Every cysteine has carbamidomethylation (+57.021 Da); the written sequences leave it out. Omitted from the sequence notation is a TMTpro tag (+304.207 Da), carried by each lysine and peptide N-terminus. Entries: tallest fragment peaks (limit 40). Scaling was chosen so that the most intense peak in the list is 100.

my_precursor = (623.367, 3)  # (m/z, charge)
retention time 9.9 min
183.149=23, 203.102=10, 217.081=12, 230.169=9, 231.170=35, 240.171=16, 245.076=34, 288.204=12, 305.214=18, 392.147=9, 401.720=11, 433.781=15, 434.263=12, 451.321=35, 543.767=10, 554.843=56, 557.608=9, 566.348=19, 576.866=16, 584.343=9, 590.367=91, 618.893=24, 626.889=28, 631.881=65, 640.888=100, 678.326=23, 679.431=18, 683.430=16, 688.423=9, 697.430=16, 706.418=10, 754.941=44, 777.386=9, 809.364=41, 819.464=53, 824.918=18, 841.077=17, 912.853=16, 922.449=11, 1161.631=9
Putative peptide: EKLEATIN(deam)ELV
Conf.: confident
Modified residues: deamidation on N8; Formula: C71[13C]14H144N14[15N]4O27; Theoretical neutral mass: 1867.0799 Da; Bonds covered: 8 of 10; Measured neutral mass: 1867.079 Da; Order taken from the database: L3-E4, L10-V11
Peak identities:
217.081 int N(deam)E-CO
231.170 y2
245.076 int N(deam)E
305.214 cleaved tag
433.781 b2++
434.263 b1
554.843 b4++
590.367 b5++
631.881 b6-H2O++
640.888 b6++
688.423 b7-H2O++
697.430 b7++
754.941 b8++
819.464 b9++

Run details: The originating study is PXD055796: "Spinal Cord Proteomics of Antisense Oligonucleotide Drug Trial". Derived from Homo sapiens. Sample conditions: run type: fraction series; material: spinal cord tissue; extract: high-pH reversed-phase peptide fraction; fraction: 60. For digestion, trypsin was used. Spectra were acquired by HCD fragmentation; the instrument was Orbitrap Astral.